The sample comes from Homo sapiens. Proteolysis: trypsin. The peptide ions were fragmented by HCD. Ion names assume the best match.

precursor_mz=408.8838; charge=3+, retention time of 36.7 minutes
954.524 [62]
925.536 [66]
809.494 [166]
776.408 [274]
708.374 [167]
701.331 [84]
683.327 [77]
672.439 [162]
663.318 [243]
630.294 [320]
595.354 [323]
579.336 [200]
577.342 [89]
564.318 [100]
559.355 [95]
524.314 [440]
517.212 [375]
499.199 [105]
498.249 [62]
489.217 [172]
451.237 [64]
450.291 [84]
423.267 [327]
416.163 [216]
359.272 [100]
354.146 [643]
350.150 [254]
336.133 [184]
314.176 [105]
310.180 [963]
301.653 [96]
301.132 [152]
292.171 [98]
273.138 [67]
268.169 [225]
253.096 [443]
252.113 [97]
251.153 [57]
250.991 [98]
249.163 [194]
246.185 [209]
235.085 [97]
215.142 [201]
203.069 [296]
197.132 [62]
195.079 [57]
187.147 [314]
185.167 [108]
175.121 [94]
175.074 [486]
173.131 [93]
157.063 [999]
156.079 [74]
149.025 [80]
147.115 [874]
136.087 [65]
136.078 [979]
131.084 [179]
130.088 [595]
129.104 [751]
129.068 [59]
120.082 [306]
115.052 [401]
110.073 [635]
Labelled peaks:
110.073	immonium H
129.104	y1-H2O
130.088	y1-NH3
136.078	immonium Y
147.115	y1
187.147	TL-CO internal
197.132	TL-H2O internal
215.142	TL internal
253.096	N[Deamidated]H internal
273.138	HY-CO internal
292.171	y2-H2O
301.132	HY internal
310.180	y2
336.133	b3-H2O
354.146	b3
416.163	N[Deamidated]HY internal
423.267	y3
489.217	a4
499.199	b4-H2O
517.212	b4
524.314	y4
577.342	y5-H2O
595.354	y5
630.294	b5
683.327	b6-H2O
701.331	b6
Match: TN[Deamidated]HYLATLYK, almost certain
Mods: deamidation on N2; Theoretical neutral mass: 1223.6186 Da; Mass error: +8.9 ppm; Intensity explained: 59%; Bond coverage: 7 of 9; Taxon: Homo sapiens; Neutral mass: 1223.630 Da; Stretches of unproven order: T1-H3